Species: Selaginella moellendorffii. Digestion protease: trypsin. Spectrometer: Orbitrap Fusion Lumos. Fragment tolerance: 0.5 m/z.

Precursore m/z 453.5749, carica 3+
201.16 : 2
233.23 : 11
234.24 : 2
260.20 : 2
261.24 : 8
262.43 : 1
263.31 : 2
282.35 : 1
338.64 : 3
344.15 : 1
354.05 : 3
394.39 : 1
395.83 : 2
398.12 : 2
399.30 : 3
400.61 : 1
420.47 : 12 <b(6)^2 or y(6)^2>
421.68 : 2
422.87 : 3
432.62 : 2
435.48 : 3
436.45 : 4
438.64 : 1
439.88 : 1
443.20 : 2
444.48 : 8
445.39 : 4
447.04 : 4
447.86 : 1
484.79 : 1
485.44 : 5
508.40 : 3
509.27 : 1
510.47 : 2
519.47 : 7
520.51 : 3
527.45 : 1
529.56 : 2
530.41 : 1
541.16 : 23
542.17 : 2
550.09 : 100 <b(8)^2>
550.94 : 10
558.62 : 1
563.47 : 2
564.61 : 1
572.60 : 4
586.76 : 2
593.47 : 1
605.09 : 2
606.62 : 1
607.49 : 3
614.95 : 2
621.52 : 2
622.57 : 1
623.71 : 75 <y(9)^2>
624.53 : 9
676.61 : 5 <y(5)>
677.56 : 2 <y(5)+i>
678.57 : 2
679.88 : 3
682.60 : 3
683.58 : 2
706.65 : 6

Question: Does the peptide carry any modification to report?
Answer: None.

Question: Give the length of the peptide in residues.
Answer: Residues: 10.

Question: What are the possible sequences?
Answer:
1) IYNEYRPYLK (prob. 99%)

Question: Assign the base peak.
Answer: m/z 550.09 = b(8)^2; the first 8 residues (IYNEYRPY), charge 2+.